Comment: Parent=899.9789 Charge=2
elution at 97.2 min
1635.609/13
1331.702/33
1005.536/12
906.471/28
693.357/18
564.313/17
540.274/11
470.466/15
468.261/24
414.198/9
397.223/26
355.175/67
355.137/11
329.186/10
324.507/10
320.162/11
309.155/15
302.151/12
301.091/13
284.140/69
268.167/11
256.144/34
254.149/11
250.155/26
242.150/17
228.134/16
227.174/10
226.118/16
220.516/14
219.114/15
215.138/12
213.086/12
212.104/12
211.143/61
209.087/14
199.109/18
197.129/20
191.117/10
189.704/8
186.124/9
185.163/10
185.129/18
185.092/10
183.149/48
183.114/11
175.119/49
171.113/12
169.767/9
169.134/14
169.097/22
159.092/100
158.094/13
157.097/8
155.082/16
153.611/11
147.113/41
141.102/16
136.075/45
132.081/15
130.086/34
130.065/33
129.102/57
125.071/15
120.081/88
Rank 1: LPWAPTQVNVENFGVK - almost certain, 99%
PTMs: none; Precursor mass error: +1.0 ppm; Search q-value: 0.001; Measured neutral mass: 1797.943 Da; Stretches of unproven order: L1-P2, P5-Q7, N9-V10, N12-V15
Peak assignments:
147.113  y1
564.313  y5
693.357  y6
906.471  y8
1005.536  y9
1331.702  y12
211.143  b2
397.223  b3
468.261  b4
129.102  y1-H2O
130.086  y1-NH3
183.149  a2
355.175  int PWA
540.274  int PTQVN
120.081  Imm-F
159.092  Imm-W

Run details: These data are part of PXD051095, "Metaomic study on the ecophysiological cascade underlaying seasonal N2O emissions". Long-term metaproteomics, resolved with metagenomes, was combined with ex situ kinetic tests to study the ecophysiology of a nitrous oxide (N2O)-emitting wastewater treatment plant community across seasons. The aim was to find the environmental and operational triggers of nitrification imbalance that lead to N2O emissions. Runs are activated sludge biomass samples collected over time. Sample conditions: organism: wastewater treatment plant microbial community; extract: total protein, tryptic peptides. Cleaved with trypsin. MS instrument: Q Exactive Plus | fragmentation: HCD.